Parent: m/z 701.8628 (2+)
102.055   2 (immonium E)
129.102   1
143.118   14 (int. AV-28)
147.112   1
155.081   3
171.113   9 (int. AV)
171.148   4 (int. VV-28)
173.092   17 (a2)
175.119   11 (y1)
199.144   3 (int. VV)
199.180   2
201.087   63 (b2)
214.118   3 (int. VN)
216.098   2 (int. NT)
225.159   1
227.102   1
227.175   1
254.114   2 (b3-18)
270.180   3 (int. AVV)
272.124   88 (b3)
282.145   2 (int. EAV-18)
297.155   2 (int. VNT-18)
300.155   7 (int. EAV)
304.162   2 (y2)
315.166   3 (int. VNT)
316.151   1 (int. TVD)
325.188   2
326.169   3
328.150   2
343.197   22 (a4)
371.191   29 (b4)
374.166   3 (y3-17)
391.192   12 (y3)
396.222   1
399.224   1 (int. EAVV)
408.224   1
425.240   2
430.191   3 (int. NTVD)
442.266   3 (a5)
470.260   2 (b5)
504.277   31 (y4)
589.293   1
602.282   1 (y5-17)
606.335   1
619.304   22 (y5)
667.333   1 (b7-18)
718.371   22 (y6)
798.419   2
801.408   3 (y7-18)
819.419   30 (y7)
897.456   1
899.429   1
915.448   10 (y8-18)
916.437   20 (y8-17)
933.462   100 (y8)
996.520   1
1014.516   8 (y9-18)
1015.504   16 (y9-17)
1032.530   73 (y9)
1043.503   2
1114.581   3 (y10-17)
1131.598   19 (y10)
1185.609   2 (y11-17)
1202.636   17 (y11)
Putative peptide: AEAVVNTVDISER, almost certain, 99%
Elemental formula: C58H99N17O23
Cleavages seen: 11 of 12
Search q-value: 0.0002
Neutral mass: 1401.711 Da
Residues whose order the peaks leave open: A1-E2

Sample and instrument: The sample: material: cells. Peptides were generated by digestion with trypsin. The instrument used was Orbitrap Fusion Lumos.